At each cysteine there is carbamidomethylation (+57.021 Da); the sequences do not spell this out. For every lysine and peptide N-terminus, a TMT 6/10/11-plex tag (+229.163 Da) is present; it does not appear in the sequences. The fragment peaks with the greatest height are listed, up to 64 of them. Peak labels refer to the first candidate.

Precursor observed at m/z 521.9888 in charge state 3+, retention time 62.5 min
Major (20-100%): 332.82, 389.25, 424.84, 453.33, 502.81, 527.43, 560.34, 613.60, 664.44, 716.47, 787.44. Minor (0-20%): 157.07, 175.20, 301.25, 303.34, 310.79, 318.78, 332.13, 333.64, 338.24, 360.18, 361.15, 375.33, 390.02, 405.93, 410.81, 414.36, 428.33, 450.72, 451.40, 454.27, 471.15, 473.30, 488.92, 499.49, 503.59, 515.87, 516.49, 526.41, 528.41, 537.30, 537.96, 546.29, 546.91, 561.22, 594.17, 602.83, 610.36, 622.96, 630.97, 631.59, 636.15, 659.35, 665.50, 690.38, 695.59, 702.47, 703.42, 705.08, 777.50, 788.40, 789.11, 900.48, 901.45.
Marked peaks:
301.25: b1
332.82: b4^2
360.18: y3
361.15: y3 13C
389.25: b5^2
414.36: b2
424.84: b6^2
450.72: y9^2
453.33: b7^2
473.30: y4
499.49: a3
502.81: b8^2
527.43: b3
528.41: b3 13C
537.30: b9-18^2
546.29: b9^2
560.34: y5
561.22: y5 13C
594.17: b10-18^2
602.83: b10^2
659.35: y6
664.44: b4
665.50: b4 13C
695.59: b12^2
716.47: y7
777.50: b5
787.44: y8
788.40: y8 13C
900.48: y9
901.45: y9 13C
Candidate: ALIHLAGVSLGQR
ID confidence: very strong
Competing matches: nothing close
Matched intensity: 83%; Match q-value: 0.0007; From protein: DNA (cytosine-5)-methyltransferase 1 (Dnmt1, P13864); Location: 589-601; Observed mass: 1562.945 Da; Order not shown by the fragments: G11-Q12

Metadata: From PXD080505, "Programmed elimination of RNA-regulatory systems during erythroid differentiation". The study covers Homo sapiens and Mus musculus. Protein cleavage by trypsin. The fragments were produced by CID. Expect fragment mass errors of up to 0.5 m/z.